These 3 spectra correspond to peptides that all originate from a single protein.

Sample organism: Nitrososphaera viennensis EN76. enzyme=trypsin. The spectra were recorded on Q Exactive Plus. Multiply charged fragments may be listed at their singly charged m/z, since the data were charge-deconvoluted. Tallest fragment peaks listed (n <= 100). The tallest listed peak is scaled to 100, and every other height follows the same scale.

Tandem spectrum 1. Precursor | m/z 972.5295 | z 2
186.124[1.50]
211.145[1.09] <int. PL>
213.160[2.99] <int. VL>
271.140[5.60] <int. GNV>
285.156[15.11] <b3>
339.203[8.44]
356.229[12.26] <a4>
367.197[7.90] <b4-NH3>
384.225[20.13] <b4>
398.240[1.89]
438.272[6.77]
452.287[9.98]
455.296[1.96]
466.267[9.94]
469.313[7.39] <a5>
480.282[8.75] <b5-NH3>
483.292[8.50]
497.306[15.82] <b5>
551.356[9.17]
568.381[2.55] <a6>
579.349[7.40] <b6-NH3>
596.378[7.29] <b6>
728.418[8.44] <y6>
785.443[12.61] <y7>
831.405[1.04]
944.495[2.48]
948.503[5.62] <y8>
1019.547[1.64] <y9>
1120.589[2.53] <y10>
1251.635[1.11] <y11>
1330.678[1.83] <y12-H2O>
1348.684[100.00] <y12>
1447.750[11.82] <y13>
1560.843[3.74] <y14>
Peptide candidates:
  LGNVLVPMTAYGPLIEEK | 0.99

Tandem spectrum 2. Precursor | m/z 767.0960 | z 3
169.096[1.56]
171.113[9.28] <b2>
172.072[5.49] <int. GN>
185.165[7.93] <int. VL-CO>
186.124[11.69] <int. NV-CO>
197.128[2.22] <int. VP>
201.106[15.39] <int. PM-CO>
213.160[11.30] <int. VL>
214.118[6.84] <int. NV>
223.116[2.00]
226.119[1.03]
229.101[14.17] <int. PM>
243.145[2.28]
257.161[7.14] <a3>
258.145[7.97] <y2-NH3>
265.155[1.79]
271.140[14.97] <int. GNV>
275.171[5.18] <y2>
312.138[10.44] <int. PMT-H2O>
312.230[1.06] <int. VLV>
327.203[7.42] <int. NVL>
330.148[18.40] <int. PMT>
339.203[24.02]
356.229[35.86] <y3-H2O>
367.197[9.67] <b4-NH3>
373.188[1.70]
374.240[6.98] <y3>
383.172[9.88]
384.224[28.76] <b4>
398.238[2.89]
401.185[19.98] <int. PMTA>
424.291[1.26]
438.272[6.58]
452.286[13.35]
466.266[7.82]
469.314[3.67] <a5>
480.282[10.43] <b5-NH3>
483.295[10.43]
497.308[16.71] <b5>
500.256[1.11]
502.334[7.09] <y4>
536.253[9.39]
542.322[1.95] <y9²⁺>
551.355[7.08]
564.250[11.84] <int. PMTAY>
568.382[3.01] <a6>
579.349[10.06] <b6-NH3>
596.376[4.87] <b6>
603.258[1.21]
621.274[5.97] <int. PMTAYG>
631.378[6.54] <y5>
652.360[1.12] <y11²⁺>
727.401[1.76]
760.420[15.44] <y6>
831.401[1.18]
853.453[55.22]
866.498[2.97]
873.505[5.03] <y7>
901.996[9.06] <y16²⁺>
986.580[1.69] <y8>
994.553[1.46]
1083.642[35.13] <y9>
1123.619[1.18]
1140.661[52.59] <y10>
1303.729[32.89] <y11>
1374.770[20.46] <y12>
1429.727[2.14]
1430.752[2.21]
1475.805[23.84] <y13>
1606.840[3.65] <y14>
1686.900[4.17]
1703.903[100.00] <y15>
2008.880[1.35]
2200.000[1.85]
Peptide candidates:
  LGNVLVPMTAYGPLIEEKVQK | 0.99

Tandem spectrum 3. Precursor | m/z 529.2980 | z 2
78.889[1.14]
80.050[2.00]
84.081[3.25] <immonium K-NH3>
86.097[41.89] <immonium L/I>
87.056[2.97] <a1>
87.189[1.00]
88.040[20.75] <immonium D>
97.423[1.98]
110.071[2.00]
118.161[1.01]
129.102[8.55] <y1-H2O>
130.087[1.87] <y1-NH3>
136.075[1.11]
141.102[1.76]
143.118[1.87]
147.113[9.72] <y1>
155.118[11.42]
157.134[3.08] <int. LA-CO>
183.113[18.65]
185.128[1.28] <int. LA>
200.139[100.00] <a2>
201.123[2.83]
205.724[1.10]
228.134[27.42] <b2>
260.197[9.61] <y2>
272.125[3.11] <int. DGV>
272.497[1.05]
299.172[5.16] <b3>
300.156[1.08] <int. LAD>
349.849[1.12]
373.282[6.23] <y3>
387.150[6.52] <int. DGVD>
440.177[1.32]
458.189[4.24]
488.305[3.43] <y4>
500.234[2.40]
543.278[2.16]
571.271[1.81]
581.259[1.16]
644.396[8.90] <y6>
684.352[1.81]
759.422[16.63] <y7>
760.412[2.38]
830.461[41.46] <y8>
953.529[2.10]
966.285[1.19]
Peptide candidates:
  NLADGVDILK | 0.99

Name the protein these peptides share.
Deoxyhypusine synthase (dys2, A0A060HJS1).

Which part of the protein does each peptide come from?
NLADGVDILK (45-54), LGNVLVPMTAYGPLIEEK (132-149), LGNVLVPMTAYGPLIEEKVQK (132-152).

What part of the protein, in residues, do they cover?
Of the 323 residues in the protein, the peptides cover 31, or 10%.